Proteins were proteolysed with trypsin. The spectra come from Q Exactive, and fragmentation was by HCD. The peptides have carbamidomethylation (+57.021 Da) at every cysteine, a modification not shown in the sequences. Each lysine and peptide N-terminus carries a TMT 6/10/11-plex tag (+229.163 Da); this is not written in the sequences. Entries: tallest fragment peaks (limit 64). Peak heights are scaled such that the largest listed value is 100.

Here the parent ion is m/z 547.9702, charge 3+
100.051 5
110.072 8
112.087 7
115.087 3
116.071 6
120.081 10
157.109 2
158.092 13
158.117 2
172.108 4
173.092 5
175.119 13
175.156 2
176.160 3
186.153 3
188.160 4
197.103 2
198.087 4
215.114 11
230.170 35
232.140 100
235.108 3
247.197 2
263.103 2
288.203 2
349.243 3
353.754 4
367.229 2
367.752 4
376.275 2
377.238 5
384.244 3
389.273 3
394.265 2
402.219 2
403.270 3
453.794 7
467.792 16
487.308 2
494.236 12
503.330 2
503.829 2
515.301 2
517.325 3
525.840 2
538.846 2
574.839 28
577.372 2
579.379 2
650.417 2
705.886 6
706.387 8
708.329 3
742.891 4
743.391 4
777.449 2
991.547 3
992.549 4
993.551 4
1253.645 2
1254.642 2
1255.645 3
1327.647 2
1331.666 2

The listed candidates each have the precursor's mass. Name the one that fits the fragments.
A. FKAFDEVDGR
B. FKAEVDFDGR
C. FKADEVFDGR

B, FKAEVDFDGR.

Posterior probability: 99%
Ions assigned:
175.119	y1
232.140	y2
494.236	y4
708.329	y6
377.238	b1
367.752	b2(2+)
403.270	b3(2+)
467.792	b4(2+)
517.325	b5(2+)
574.839	b6(2+)
705.886	b8(2+)
157.109	y1-18
158.092	y1-17
215.114	y2-17
394.265	b3-18(2+)
349.243	a1
235.108	int DF-28
263.103	int DF
112.087	Imm-R-17
120.081	Imm-F
230.170	cleaved tag
706.387	b8(2+) iso1